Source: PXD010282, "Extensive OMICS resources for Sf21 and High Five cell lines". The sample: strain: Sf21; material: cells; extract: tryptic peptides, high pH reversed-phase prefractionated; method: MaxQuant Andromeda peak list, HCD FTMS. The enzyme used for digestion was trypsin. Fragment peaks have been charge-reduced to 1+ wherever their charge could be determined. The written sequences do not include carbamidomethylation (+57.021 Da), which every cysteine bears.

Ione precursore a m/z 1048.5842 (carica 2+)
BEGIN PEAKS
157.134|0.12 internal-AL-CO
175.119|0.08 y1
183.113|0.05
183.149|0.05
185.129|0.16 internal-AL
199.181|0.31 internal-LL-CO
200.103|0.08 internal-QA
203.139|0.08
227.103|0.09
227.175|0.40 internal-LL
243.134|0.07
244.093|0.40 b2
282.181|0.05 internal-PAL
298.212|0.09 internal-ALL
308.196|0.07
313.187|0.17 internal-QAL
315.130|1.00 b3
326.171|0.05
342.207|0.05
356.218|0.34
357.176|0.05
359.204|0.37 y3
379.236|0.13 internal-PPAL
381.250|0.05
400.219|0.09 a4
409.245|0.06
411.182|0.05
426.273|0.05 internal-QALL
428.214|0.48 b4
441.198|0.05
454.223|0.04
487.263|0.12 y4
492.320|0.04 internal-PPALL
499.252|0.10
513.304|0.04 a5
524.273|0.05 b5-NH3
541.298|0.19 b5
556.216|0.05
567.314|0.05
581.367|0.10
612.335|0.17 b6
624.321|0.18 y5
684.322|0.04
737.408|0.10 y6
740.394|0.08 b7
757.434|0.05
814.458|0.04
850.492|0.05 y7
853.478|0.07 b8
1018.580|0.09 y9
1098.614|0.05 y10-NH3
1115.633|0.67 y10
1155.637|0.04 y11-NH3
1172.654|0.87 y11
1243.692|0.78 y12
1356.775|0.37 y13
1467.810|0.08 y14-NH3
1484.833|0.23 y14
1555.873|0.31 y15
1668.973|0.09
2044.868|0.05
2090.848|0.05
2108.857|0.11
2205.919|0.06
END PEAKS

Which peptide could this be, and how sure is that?
DQALLAQLAGPPALLHQPSR (99%)

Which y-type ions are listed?
y1, y3, y4, y5, y6, y7, y9, y10, y11, y12, y13, y14 and y15.

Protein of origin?
N-terminal acetyltransferase B complex subunit MDM20 homolog (LOC118274944, A0A9R0EXA3, Spodoptera frugiperda), residues 600 to 619; number of other genes with the same peptide: 2.